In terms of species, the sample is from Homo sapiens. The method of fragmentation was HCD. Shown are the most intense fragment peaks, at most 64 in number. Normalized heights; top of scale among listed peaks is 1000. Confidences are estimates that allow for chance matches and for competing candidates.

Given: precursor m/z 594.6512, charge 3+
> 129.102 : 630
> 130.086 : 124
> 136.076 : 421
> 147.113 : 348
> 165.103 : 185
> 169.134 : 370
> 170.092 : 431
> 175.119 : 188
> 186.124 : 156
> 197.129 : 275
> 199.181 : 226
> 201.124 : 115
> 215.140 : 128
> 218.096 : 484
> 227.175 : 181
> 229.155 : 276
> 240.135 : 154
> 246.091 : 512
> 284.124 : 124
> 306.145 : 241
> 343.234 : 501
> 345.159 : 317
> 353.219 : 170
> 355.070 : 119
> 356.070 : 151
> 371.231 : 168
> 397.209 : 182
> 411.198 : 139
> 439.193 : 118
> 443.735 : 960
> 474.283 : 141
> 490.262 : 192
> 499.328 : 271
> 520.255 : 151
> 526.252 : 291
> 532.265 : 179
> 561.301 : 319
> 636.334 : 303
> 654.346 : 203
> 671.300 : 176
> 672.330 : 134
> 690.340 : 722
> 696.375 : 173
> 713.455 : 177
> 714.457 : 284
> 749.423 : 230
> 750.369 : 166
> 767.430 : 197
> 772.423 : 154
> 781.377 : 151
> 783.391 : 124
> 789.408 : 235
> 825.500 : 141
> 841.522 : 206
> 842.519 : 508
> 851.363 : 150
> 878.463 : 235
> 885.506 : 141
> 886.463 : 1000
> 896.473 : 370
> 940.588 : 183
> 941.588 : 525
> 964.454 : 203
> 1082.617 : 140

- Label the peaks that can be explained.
  y(1)-H2O (129.102), y(1)-NH3 (130.086), y(1) (147.113), b(2)-H2O (240.135), PGE internal (284.124), a(3) (343.234), b(3)-H2O (353.219), b(3) (371.231), LPGE internal (397.209), y(8)²⁺ (443.735), y(4) (490.262), PGELE internal (526.252), y(5) (561.301), b(6)-H2O (636.334), b(6) (654.346), y(6)-H2O (672.330), y(6) (690.340), b(7)-H2O (749.423), b(7) (767.430), y(7) (789.408), b(8)-H2O (878.463), y(8) (886.463), b(8) (896.473)

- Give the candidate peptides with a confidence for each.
  EKLPGELEPVQ[+0.9840]ATQNK, probability 0.99

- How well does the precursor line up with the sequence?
  The calculated m/z is 594.6475, so the error is +6.2 ppm.

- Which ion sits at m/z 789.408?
  Peak at m/z 789.408, assigned y(7): the last 7 residues (VQATQNK), charge 1+.